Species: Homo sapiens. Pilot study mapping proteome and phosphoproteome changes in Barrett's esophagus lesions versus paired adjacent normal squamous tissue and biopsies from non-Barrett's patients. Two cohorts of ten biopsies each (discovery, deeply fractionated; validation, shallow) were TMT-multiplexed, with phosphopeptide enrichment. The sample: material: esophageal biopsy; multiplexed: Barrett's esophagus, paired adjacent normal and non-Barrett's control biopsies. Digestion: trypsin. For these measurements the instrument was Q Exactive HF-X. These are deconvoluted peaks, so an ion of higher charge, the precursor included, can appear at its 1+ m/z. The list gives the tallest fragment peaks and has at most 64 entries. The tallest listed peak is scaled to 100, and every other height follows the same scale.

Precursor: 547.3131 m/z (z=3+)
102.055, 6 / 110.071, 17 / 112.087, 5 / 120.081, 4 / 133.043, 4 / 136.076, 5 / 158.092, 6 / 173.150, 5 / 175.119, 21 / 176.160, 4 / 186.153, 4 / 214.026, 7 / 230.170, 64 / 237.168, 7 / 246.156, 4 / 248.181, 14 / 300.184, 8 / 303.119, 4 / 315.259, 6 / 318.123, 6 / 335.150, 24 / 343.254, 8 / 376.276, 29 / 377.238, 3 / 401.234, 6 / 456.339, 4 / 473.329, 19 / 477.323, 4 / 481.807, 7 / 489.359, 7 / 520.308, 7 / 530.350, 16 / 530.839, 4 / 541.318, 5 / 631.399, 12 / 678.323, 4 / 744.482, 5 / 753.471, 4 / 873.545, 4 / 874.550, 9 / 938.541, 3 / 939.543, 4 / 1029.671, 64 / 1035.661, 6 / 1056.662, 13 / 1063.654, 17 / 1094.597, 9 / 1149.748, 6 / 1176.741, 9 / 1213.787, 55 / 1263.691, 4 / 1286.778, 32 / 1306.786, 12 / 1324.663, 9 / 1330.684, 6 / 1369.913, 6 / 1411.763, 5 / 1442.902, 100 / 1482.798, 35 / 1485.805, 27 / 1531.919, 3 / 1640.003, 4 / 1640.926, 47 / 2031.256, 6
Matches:
1. [TMT6plex]-FK[TMT6plex]VETLEC[Carbamidomethyl]R (90%)
Modifications: a TMT 6/10/11-plex tag on the N-terminus, a TMT 6/10/11-plex tag on K2 and carbamidomethylation on C8
Elemental formula: C67[13C]8H124N16[15N]2O20S
Theoretical neutral mass: 1638.9169 Da
Mass error: +0.3 ppm
Cleavages seen: 6 of 8
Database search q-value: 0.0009
Protein: Signal-transducing adaptor protein 2 (STAP2, Q9UGK3)
Precursor neutral mass: 1638.917 Da
Identified fragments: 175.12 (y1), 335.15 (y2), 678.32 (y5), 1263.69 (y8), 377.24 (b1), 481.81 (b4++), 1063.65 (b5), 1176.74 (b6), 158.09 (y1-NH3), 318.12 (y2-NH3), 1035.66 (a5), 102.06 (immonium E), 112.09 (immonium R-NH3), 120.08 (immonium F), 133.04 (immonium C(cam)), 230.17 (tag ion)